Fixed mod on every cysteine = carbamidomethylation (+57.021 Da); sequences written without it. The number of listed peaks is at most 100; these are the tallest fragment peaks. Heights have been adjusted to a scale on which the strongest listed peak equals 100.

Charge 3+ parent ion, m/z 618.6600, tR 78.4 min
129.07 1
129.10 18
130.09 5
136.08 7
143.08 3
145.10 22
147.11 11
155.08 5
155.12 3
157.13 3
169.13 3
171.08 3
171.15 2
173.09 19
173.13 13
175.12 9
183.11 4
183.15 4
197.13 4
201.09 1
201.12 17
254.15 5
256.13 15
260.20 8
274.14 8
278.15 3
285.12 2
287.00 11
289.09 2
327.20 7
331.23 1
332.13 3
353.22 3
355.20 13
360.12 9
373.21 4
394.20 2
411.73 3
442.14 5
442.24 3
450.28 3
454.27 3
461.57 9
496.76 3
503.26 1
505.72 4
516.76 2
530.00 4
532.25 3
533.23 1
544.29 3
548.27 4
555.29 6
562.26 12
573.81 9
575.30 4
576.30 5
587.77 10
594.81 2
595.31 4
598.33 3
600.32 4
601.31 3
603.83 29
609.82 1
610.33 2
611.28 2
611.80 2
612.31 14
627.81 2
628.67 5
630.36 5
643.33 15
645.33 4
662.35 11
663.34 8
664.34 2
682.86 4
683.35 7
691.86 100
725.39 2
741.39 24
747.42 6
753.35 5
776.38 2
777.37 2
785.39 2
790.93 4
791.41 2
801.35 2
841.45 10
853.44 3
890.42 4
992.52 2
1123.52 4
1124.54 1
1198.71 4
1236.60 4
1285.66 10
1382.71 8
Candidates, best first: {"TATVVPPSGREEPCLLK": 0.90}
PTMs: only the fixed ones
Molecular formula: C80H136N22O26S
Precursor mass error: -7.3 ppm
From protein: Filamin-A (FLNA, P21333)
Protein's organism: Homo sapiens
Neutral mass: 1852.958 Da
Labelled peaks: {"129.10": "y1-H2O+", "130.09": "y1-NH3+", "145.10": "a2+", "147.11": "y1+", "155.08": "b2-H2O+", "169.13": "VP-CO internal", "173.09": "b2+", "173.13": "TV-CO internal", "183.11": "TV-H2O internal", "197.13": "VP internal", "201.12": "TV internal", "256.13": "b3-H2O+", "260.20": "y2+", "274.14": "b3+", "355.20": "b4-H2O+", "373.21": "b4+", "454.27": "b5-H2O+", "630.36": "y5+", "643.33": "y11++", "682.86": "y12-H2O++", "683.35": "y12-NH3++", "691.86": "y12++", "741.39": "y13++", "790.93": "y14++", "841.45": "y15++", "1285.66": "y11+", "1382.71": "y12+"}

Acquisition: Organism of origin: Homo sapiens. Sample conditions: material: saphenous vein tissue; clinical group: normal saphenous vein; extract: 4 M guanidine hydrochloride extract. These are HCD spectra.